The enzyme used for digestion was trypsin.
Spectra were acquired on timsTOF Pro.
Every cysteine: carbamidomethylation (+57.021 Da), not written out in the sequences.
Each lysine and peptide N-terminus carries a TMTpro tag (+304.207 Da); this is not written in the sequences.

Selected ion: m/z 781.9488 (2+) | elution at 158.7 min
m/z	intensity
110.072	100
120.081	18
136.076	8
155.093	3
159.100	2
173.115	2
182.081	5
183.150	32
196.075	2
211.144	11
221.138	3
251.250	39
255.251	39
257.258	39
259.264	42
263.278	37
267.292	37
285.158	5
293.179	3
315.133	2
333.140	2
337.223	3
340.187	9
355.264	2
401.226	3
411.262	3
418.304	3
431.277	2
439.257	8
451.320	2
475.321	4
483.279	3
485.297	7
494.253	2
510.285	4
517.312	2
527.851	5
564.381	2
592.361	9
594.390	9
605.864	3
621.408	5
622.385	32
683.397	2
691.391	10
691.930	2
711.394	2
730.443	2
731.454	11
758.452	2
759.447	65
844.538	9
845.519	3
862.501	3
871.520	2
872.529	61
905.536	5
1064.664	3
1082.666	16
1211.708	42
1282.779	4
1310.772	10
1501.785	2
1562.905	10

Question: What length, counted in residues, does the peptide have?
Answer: The peptide is 11 residues long.

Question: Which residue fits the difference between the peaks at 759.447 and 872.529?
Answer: With a residue mass of 113.084, leucine or isoleucine (L/I) matches the gap of 113.082.

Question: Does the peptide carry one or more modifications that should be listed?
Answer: No.

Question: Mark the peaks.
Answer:
182.08: y1 +Y
418.30: b1 +L
475.32: b2 +G
622.39: b3 +F
759.45: b4 +H
872.53: b5 +L
485.30: b6²⁺ +P
1082.67: b7 +L
1211.71: b8 +E
1310.77: b9 +V
1064.66: b7-H2O
594.39: a3
731.45: a4
844.54: a5
1282.78: a9
183.15: int(LP-CO)
211.14: int(LP)
340.19: int(PLE)
439.26: int(PLEV)
110.07: H immonium
120.08: F immonium
136.08: Y immonium

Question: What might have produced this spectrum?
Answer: LGFHLPLEVAY
Confidence: 99%

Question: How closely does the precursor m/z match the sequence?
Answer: With a calculated m/z of 781.9487, the error comes to +0.1 ppm.

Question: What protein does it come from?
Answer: Plectin (PLEC, Q9JI55), residues 3740 to 3750; it is shared, with other genes numbering 2.